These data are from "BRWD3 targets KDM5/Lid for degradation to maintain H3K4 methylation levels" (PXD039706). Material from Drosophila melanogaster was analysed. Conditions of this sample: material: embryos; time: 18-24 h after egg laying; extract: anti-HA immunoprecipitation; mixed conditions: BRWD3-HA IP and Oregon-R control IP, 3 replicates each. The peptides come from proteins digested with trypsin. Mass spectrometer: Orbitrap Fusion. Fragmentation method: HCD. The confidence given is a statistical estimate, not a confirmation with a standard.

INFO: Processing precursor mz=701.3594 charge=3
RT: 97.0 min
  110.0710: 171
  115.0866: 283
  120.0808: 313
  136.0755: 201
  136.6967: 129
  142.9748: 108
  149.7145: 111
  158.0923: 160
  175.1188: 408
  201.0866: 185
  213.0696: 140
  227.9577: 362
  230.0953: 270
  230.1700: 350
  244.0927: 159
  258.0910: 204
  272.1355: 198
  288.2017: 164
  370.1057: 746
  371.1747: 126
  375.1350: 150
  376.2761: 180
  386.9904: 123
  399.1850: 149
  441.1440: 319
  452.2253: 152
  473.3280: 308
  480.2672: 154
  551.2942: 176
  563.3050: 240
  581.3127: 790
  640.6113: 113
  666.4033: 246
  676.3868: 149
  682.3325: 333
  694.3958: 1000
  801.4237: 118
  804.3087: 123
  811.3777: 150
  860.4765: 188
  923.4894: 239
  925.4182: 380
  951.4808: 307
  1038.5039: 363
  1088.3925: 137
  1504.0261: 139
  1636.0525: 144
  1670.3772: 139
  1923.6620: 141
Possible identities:
  [TMT6plex]-SYTLPC[Carbamidomethyl]LINEMVYNR (near certain)
Precursor error: +1.2 ppm; Cleavages seen: 11 of 14; Measured neutral mass: 2101.056 Da; Order taken from the database: S1-Y2, P5-C6, Y13-N14
Explained peaks:
mz,ion
136.0755,Imm-Y
158.0923,y1-NH3
175.1188,y1
230.0953,int PC[Carbamidomethyl]-CO
230.1700,intact tag
244.0927,int NE
258.0910,int PC[Carbamidomethyl]
272.1355,y2-NH3
371.1747,int LPC[Carbamidomethyl]
375.1350,int NEM
452.2253,y3
480.2672,b2
551.2942,y4
563.3050,b3-H2O
581.3127,b3
666.4033,a4
676.3868,b4-H2O
682.3325,y5
694.3958,b4
811.3777,y6
923.4894,a6
925.4182,y7
951.4808,b6
1038.5039,y8